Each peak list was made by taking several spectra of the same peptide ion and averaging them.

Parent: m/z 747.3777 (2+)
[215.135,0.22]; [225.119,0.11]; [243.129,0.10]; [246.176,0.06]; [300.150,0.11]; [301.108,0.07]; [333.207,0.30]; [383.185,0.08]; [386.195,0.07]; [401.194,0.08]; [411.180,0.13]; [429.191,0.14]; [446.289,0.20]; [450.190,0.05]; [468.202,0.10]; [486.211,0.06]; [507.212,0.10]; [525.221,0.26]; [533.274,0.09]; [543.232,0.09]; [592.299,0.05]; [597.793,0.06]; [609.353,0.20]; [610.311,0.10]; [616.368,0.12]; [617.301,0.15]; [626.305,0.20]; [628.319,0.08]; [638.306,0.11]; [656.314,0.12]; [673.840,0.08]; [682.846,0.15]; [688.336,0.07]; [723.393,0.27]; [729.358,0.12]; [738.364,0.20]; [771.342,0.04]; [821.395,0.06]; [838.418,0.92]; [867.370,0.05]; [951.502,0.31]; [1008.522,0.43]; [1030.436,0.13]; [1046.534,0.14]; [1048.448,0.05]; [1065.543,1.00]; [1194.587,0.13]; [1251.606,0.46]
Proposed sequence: ELGEGGIDNYLSVK 99%
Modifications: none
Chemical formula: C65H104N16O24
Theoretical neutral mass: 1492.7409 Da
Order taken from the database: V13-K14
Assigned peaks: 246.176 -> y2 | 333.207 -> y3 | 446.289 -> y4 | 609.353 -> y5 | 723.393 -> y6 | 838.418 -> y7 | 951.502 -> y8 | 1008.522 -> y9 | 1065.543 -> y10 | 533.274 -> y10++ | 1194.587 -> y11 | 597.793 -> y11++ | 1251.606 -> y12 | 626.305 -> y12++ | 682.846 -> y13++ | 243.129 -> b2 | 300.150 -> b3 | 429.191 -> b4 | 486.211 -> b5 | 543.232 -> b6 | 656.314 -> b7 | 771.342 -> b8 | 1048.448 -> b10 | 821.395 -> y7-NH3 | 617.301 -> y12-H2O++ | 673.840 -> y13-H2O++ | 225.119 -> b2-H2O | 411.180 -> b4-H2O | 468.202 -> b5-H2O | 525.221 -> b6-H2O | 638.306 -> b7-H2O | 867.370 -> b9-H2O | 1030.436 -> b10-H2O | 215.135 -> a2 | 401.194 -> a4 | 628.319 -> a7 | 738.364 -> prec-H2O++ | 301.108 -> internal-GEGG

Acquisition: The sample is from Zea mays. Note that fragmentation was by CID.